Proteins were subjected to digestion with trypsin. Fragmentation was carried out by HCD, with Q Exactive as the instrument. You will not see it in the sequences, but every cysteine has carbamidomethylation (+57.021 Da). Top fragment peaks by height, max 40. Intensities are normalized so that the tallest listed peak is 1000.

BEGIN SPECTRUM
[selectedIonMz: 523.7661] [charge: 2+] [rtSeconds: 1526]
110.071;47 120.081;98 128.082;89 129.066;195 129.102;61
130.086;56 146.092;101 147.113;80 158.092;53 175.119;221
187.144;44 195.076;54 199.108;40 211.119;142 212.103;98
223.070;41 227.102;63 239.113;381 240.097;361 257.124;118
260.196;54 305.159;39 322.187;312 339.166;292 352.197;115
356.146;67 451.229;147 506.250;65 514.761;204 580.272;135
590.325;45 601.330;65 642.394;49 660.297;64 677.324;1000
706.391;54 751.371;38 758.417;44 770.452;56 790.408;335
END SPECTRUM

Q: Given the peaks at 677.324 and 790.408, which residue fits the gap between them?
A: Between the peaks lies a gap of 113.084, matching leucine or isoleucine (L/I), for which the residue mass is 113.084.

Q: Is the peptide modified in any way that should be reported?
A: Modifications to report: none.

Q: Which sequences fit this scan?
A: QQLPEEFR
Reliability: 99%

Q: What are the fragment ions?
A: {"120.081": "F immonium", "158.092": "y1-NH3", "175.119": "y1", "199.108": "int(PE-CO)", "227.102": "int(PE)", "239.113": "b2-H2O", "240.097": "b2-NH3", "257.124": "b2", "305.159": "y2-NH3", "322.187": "y2", "339.166": "y5 2+", "352.197": "b3-H2O", "356.146": "int(PEE)", "451.229": "y3", "514.761": "prec-H2O 2+", "580.272": "y4", "660.297": "y5-NH3", "677.324": "y5", "790.408": "y6"}

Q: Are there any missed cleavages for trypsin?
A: Count: 0.